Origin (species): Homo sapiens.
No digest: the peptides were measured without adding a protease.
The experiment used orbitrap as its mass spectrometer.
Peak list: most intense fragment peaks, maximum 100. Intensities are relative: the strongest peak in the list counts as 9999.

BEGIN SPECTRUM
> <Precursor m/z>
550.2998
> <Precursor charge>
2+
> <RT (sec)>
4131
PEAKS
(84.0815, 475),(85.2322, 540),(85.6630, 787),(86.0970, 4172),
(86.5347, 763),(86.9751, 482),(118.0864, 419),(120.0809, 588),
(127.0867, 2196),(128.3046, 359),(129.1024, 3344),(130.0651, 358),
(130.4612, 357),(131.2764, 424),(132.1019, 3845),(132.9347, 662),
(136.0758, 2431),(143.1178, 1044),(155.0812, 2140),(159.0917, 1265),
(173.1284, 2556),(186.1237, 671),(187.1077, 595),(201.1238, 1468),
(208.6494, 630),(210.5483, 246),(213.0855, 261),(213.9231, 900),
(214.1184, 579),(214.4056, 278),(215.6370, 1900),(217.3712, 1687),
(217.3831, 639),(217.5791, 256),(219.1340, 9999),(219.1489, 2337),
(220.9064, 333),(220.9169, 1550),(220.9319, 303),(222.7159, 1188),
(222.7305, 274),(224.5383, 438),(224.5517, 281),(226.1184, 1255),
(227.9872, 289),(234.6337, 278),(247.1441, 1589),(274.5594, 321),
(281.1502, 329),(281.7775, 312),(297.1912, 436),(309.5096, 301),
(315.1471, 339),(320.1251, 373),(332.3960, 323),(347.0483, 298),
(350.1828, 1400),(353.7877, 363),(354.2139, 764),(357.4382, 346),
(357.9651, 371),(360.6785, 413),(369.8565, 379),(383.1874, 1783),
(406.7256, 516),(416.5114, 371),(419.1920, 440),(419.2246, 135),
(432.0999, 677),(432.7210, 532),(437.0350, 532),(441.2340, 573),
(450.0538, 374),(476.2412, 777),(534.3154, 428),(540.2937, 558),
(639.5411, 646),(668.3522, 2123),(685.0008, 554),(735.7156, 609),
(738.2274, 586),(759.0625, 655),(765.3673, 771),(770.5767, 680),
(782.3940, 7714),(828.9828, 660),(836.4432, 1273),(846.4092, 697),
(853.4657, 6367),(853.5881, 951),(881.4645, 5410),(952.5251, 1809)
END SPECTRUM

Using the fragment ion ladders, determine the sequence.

Taking the precursor at m/z 550.2998 with its charge of 2+, we get a neutral mass of 1098.585 Da.

b ladder, read from the N-terminal end, beginning with a proton (1.007):
b2 155.0812: +154.0739 = a mass that would fit G + P
b3 226.1184: +71.0372 = A
b4 354.2139: +128.0955 = K
b5 540.2937: +186.0798 = W
b6 668.3522: +128.0585 = Q
b7 782.3940: +114.0418 = N
b8 881.4645: +99.0705 = V
Gap between the last b ion and the whole peptide (MH+, less water): 200.12 = a mass that would fit L/I + S, or T + V

What the steps support is <gap 154.0739>AKWQNV<gap 200.12>; they leave the rest open.

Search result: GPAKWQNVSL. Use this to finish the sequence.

154.0739 Da is GP, whose residues add up to 154.074.
200.12 Da is SL, whose residues add up to 200.116.
Its calculated mass is 1098.582 Da, and the precursor gives 1098.585.

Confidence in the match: secure
Identified fragments:
132.10 → y1+
219.13 → y2+
155.08 → b2+
226.12 → b3+
354.21 → b4+
540.29 → b5+
668.35 → b6+
782.39 → b7+
881.46 → b8+
441.23 → b8++
201.12 → y2-H2O+
765.37 → b7-NH3+
383.19 → b7-NH3++
432.72 → b8-NH3++
476.24 → b9-NH3++
127.09 → a2+
853.47 → a8+
186.12 → int NV-CO
187.11 → int VS
214.12 → int NV
297.19 → int PAK
315.15 → int WQ
84.08 → imm. K-NH3
86.10 → imm. L/I
159.09 → imm. W